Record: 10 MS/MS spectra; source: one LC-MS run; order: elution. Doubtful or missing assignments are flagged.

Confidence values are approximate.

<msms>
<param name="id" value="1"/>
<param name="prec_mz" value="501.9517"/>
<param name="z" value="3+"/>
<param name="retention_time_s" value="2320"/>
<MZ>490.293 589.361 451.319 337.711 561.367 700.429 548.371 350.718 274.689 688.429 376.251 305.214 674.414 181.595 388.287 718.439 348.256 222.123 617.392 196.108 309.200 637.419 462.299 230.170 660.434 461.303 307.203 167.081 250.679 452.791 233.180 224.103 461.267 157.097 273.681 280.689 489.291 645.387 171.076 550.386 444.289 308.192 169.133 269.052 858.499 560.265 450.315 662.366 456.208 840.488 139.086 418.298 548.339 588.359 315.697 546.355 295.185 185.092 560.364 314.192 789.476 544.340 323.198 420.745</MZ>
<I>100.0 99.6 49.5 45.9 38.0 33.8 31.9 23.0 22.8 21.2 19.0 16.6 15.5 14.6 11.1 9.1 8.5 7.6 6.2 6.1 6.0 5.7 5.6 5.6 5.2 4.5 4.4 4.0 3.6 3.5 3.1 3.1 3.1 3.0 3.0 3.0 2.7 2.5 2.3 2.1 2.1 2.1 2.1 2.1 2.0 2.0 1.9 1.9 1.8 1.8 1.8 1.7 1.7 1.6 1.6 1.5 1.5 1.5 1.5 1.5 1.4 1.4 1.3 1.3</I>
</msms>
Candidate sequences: {"[+304.2071]-ANVVTS[+79.9663]PK[+304.2071]": 0.99}
Fragment matches: 490.293 is b2; 589.361 is b3; 451.319 is y1; 561.367 is a3; 548.371 is y2; 274.689 is y2++; 688.429 is b4; 376.251 is b1; 305.214 is whole tag; 718.439 is y4-H3PO4; 348.256 is a1; 617.392 is y3-H3PO4; 309.200 is y3-H3PO4++; 462.299 is a2; 660.434 is a4; 269.052 is internal TS[+79.9663]; 858.499 is b6-H3PO4; 789.476 is b5

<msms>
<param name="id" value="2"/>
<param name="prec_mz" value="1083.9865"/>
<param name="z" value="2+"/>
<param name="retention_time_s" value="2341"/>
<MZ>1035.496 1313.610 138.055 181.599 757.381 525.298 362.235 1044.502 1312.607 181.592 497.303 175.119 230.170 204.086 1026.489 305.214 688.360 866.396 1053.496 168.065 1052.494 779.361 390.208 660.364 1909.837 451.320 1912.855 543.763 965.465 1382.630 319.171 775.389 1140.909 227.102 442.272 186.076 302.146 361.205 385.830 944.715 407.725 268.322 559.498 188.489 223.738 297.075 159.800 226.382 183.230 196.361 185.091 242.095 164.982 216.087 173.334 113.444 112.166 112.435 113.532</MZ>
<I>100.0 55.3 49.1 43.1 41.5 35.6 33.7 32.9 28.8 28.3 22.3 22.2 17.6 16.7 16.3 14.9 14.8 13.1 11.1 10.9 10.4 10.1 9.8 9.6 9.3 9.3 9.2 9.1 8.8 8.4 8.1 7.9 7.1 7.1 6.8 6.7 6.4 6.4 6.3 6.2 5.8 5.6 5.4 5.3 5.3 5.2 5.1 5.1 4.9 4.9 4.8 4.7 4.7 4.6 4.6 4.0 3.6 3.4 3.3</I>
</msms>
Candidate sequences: {"[+304.2071]-GYYS[+79.9663]PYSVSGSGSTAGSR": 0.98}
Fragment matches: 757.381 is b4-H3PO4; 525.298 is b2; 362.235 is b1; 1312.607 is y14; 497.303 is a2; 175.119 is y1; 305.214 is whole tag; 688.360 is b3; 866.396 is y10; 1053.496 is y12 M+1; 1052.494 is y12; 779.361 is y9; 390.208 is y4; 660.364 is a3; 965.465 is y11; 319.171 is y3; 302.146 is y3-NH3

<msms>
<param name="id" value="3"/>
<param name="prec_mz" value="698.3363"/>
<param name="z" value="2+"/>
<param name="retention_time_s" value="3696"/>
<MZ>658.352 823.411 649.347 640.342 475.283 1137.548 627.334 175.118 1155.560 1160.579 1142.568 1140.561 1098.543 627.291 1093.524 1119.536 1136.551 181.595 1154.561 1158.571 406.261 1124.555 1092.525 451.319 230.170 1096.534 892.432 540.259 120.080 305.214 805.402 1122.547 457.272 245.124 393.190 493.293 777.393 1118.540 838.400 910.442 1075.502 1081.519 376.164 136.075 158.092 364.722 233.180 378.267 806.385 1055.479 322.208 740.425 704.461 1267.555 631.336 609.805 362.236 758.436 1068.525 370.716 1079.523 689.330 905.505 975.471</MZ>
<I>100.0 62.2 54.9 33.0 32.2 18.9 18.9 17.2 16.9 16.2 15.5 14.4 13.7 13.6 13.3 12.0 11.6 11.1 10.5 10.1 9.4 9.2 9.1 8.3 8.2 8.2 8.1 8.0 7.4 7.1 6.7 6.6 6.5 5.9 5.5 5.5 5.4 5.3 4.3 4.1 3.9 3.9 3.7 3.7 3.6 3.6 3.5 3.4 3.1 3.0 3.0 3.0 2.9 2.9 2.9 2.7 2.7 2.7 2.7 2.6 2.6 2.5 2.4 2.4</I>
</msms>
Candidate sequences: {"[+304.2071]-TS[+79.9663]PVSFMSR": 0.98}
Fragment matches: 823.411 is y7; 649.347 is p-H3PO4++; 475.283 is b2-H3PO4; 175.118 is y1; 627.291 is y5; 406.261 is b1; 892.432 is y8-H3PO4; 540.259 is y4; 120.080 is imm. F; 305.214 is whole tag; 805.402 is y7-H2O; 245.124 is y2-NH3; 393.190 is y3; 838.400 is b5-H2O; 376.164 is y3-NH3; 158.092 is y1-NH3; 378.267 is a1; 806.385 is y7-NH3; 758.436 is b5-H3PO4; 689.330 is p-H2O++; 905.505 is b6-H3PO4

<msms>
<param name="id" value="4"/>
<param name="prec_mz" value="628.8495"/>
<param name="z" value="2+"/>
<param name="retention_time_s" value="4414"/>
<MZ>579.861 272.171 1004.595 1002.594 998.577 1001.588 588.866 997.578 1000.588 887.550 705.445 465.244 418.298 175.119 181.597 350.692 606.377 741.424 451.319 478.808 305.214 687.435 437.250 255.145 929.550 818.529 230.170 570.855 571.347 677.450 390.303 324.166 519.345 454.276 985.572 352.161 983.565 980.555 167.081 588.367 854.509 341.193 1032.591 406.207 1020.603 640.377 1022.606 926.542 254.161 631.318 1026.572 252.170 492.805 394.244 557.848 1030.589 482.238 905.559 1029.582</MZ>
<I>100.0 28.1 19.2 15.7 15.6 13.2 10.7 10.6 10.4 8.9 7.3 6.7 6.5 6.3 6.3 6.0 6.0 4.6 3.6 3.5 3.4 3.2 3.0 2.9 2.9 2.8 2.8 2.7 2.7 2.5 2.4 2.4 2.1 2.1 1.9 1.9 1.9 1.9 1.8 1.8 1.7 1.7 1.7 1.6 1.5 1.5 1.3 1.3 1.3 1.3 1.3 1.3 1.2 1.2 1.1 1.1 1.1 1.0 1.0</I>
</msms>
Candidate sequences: {"[+304.2071]-LTSVLS[+79.9663]PR": 0.99}
Fragment matches: 579.861 is p-H3PO4++; 272.171 is y2; 887.550 is b6-H3PO4; 705.445 is b4; 418.298 is b1; 175.119 is y1; 606.377 is b3; 741.424 is y7-H3PO4; 305.214 is whole tag; 687.435 is b4-H2O; 255.145 is y2-NH3; 818.529 is b5; 677.450 is a4; 390.303 is a1; 519.345 is b2; 454.276 is y4-H3PO4; 588.367 is b3-H2O; 341.193 is y3-H3PO4; 640.377 is y6-H3PO4; 254.161 is y2-H2O

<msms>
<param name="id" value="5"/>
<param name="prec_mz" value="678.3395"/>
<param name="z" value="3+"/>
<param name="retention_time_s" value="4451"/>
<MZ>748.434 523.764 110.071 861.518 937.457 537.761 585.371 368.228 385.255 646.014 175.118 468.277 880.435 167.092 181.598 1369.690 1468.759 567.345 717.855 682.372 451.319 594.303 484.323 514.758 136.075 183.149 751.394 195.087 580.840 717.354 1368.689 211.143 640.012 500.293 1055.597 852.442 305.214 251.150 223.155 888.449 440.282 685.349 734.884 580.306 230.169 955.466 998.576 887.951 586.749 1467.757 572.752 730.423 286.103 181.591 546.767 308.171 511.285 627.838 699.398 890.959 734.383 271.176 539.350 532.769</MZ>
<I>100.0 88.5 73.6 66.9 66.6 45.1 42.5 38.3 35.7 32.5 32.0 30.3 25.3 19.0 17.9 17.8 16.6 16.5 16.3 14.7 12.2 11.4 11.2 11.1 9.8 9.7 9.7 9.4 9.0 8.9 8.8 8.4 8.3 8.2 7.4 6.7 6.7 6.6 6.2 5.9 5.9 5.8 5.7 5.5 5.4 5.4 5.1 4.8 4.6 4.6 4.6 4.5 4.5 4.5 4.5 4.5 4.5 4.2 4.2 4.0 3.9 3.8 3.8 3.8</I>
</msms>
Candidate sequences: {"[+304.2071]-YVDS[+79.9663]EGHLYTVPIR": 0.99}
Fragment matches: 748.434 is y6; 110.071 is imm. H; 861.518 is y7; 937.457 is b6-H3PO4; 537.761 is b7-H3PO4++; 585.371 is y5; 368.228 is y3-NH3; 385.255 is y3; 175.118 is y1; 468.277 is b1; 880.435 is b5-H3PO4; 167.092 is internal GH-CO; 567.345 is b2; 682.372 is b3; 594.303 is b8-H3PO4++; 484.323 is y4; 136.075 is imm. Y; 183.149 is internal PI-CO; 751.394 is b4-H3PO4; 195.087 is internal GH; 1368.689 is y12-H3PO4; 211.143 is internal PI; 1055.597 is y9; 305.214 is whole tag; 251.150 is internal HL; 223.155 is internal HL-CO; 440.282 is a1; 734.884 is y13-H3PO4++ M+1; 998.576 is y8; 586.749 is b7++; 1467.757 is y13-H3PO4; 730.423 is y6-H2O; 308.171 is internal GHL; 734.383 is y13-H3PO4++; 271.176 is y2-NH3; 539.350 is a2

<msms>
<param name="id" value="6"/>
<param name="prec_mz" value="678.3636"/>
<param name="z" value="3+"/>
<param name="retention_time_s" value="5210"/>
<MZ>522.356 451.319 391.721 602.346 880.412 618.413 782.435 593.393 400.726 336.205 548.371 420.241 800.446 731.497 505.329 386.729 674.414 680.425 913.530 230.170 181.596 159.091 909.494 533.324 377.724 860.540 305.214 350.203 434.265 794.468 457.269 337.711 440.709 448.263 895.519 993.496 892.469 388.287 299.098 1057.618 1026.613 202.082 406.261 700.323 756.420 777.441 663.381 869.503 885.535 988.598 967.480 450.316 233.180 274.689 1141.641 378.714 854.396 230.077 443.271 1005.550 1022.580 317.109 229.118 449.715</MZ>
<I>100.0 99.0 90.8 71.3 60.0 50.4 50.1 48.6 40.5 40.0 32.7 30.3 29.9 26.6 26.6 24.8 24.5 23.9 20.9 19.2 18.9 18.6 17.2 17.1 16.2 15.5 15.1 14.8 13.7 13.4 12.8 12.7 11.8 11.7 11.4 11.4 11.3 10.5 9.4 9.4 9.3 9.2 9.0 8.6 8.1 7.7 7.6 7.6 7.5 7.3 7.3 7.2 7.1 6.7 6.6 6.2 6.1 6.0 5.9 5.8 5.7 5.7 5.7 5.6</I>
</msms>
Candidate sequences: {"[+304.2071]-DLS[+79.9663]PTLLDNSAAK[+304.2071]": 0.99}
Fragment matches: 522.356 is y2; 451.319 is y1; 602.346 is b3-H3PO4; 880.412 is b5-H2O; 593.393 is y3; 420.241 is b1; 800.446 is b5-H3PO4; 505.329 is a2; 680.425 is y4; 913.530 is b6-H3PO4; 909.494 is y6; 533.324 is b2; 305.214 is whole tag; 794.468 is y5; 993.496 is b6-H2O; 892.469 is y6-NH3; 299.098 is internal DNS-H2O; 1026.613 is b7-H3PO4; 202.082 is internal NS; 700.323 is b3; 777.441 is y5-NH3; 1141.641 is b8-H3PO4; 230.077 is internal DN; 1005.550 is y7-NH3; 1022.580 is y7; 317.109 is internal DNS; 229.118 is internal LD

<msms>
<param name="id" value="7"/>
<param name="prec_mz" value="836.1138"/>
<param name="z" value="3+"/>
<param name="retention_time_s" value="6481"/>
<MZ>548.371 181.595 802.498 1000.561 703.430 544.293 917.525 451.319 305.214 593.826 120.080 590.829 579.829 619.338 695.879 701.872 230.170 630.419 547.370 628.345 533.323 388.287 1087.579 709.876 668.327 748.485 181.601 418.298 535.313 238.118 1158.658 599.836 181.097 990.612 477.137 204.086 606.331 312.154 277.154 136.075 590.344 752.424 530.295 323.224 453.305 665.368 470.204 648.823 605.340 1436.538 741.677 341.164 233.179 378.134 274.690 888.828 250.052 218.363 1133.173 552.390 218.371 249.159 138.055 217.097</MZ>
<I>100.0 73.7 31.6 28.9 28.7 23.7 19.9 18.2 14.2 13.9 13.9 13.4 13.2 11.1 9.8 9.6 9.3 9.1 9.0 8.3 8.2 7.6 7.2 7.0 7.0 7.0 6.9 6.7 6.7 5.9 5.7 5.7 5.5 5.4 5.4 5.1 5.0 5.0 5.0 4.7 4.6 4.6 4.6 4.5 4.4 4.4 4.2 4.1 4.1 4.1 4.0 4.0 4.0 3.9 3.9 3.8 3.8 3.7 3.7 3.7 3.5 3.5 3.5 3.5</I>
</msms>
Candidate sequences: {"[+304.2071]-LDGLVDT[+79.9663]PTGYIESLPK[+304.2071]": 0.95}
Fragment matches: 548.371 is y2; 802.498 is b5; 1000.561 is b7-H3PO4; 703.430 is b4; 917.525 is b6; 451.319 is y1; 305.214 is whole tag; 533.323 is b2; 748.485 is y4; 418.298 is b1; 990.612 is y6; 136.075 is imm. Y; 590.344 is b3; 274.690 is y2++

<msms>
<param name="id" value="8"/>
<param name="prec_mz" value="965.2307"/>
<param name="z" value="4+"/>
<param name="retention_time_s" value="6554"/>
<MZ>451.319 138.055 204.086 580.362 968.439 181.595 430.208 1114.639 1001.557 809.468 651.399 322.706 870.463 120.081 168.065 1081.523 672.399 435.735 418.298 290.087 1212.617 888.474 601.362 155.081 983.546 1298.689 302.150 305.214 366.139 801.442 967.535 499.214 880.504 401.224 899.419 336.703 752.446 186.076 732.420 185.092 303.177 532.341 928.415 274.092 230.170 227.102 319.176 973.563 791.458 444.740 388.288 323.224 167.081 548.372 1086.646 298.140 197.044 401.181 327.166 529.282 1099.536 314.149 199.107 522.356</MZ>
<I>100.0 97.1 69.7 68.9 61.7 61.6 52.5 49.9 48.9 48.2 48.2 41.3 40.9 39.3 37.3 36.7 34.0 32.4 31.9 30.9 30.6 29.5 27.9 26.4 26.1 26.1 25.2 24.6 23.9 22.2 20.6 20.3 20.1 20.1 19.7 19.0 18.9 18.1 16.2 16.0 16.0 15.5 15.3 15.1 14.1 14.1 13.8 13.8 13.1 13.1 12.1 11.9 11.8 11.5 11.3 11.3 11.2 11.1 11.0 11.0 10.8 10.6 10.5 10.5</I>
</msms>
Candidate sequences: {"[+304.2071]-LGGS[+79.9663]AESLIPGFQPTQGDAFTTPSFSAGTAEK[+304.2071]": 0.99}
Fragment matches: 451.319 is y1; 580.362 is y2; 968.439 is b7-H2O; 430.208 is internal PGFQ; 1114.639 is b9-H3PO4; 1001.557 is b8-H3PO4; 809.468 is y5; 651.399 is y3; 120.081 is imm. F; 1081.523 is b8-H2O; 672.399 is b5-H3PO4; 418.298 is b1; 1212.617 is b9; 888.474 is b7-H3PO4; 601.362 is b4-H3PO4; 155.081 is internal PG; 1298.689 is y10; 302.150 is internal PGF; 305.214 is whole tag; 801.442 is b6-H3PO4; 967.535 is y7; 499.214 is internal PTQGD; 880.504 is y6; 899.419 is b6; 752.446 is y4; 185.092 is internal PS; 532.341 is b3; 791.458 is y5-H2O; 167.081 is internal PS-H2O; 327.166 is internal QPT; 1099.536 is b8; 199.107 is internal PT

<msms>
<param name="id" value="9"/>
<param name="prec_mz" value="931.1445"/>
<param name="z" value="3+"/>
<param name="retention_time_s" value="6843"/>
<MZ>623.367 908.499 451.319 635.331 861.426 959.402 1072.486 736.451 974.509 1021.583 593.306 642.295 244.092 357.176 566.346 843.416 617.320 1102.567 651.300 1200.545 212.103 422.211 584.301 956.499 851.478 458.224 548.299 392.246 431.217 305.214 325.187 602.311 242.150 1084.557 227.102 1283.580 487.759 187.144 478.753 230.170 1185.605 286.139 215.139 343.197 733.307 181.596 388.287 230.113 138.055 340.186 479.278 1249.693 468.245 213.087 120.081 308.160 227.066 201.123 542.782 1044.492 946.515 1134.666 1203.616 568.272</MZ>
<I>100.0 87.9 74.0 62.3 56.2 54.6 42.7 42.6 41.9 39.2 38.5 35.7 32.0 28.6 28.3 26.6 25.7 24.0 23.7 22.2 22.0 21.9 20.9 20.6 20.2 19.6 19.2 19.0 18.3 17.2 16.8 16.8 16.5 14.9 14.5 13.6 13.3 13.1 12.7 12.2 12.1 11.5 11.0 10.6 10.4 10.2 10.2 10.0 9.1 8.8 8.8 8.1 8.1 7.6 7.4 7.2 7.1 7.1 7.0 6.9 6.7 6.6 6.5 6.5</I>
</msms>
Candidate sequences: {"[+304.2071]-SSSS[+79.9663]PELQTLQDILGDLGDK[+304.2071]": 0.55, "[+304.2071]-SSS[+79.9663]SPELQTLQDILGDLGDK[+304.2071]": 0.40}
The peaks do not settle the modification site.
Fragment matches (best match): 623.367 is y3; 908.499 is y6; 451.319 is y1; 635.331 is b4-H3PO4; 861.426 is b6-H3PO4; 959.402 is b6; 1072.486 is b7; 736.451 is y4; 974.509 is b7-H3PO4; 1021.583 is y7; 244.092 is internal QD; 357.176 is internal LQD; 566.346 is y2; 1102.567 is b8-H3PO4; 1200.545 is b8; 212.103 is internal QT-H2O; 851.478 is y5; 458.224 is internal TLQD; 548.299 is b3-H2O; 392.246 is b1; 305.214 is whole tag; 325.187 is internal LQT-H2O; 242.150 is internal LQ; 227.102 is internal PE; 1283.580 is b9-H2O; 187.144 is internal TL-CO; 286.139 is internal LGD; 215.139 is internal TL; 343.197 is internal LQT; 733.307 is b4; 230.113 is internal QT; 340.186 is internal PEL; 479.278 is b2; 1249.693 is y9; 468.245 is internal PELQ; 1044.492 is a7; 1134.666 is y8; 1203.616 is b9-H3PO4

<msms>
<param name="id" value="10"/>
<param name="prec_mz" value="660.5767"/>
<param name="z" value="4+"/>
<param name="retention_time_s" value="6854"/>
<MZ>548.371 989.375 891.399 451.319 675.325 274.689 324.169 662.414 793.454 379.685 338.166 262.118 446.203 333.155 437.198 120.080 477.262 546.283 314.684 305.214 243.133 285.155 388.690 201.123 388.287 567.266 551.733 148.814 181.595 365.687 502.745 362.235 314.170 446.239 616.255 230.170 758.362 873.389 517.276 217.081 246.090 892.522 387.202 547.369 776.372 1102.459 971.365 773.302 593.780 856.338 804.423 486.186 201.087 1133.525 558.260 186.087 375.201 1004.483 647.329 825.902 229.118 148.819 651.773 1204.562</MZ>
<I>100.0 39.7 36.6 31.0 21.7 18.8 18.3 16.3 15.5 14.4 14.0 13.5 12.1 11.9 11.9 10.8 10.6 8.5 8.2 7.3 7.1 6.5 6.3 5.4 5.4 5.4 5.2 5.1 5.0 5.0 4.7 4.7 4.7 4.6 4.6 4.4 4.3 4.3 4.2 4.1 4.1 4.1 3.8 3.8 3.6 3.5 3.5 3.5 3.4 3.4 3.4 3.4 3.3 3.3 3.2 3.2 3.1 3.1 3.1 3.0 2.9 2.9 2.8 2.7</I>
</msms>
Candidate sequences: {"[+304.2071]-GDS[+79.9663]ETDLEALFNAVMNPK[+304.2071]": 0.99}
Fragment matches: 548.371 is y2; 989.375 is b6; 891.399 is b6-H3PO4; 451.319 is y1; 675.325 is b4-H3PO4; 274.689 is y2++; 662.414 is y3; 793.454 is y4; 262.118 is internal FN; 333.155 is internal FNA; 120.080 is imm. F; 477.262 is b2; 546.283 is b3-H3PO4; 305.214 is whole tag; 243.133 is internal LE; 285.155 is internal NAV; 201.123 is internal DL-CO; 362.235 is b1; 314.170 is internal LEA; 446.239 is internal ALFN; 217.081 is internal TD; 246.090 is internal MN; 892.522 is y5; 776.372 is b5-H3PO4; 1102.459 is b7; 971.365 is b6-H2O; 773.302 is b4; 856.338 is b5-H2O; 201.087 is internal EA; 1133.525 is b8-H3PO4; 186.087 is internal NA; 375.201 is internal LFN; 1004.483 is b7-H3PO4; 229.118 is internal DL; 1204.562 is b9-H3PO4

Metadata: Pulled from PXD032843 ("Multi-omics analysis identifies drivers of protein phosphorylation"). Origin (species): Mus musculus. Recorded for this sample: strain: Collaborative Cross strains (mixed in multiplex); material: heart; treatment: fasted 6 hours; extract: Fe-NTA phosphopeptide enrichment; multiplexed samples: male and female mice of 58 Collaborative Cross strains plus pooled reference. The protease here was trypsin. The fragments were produced by HCD.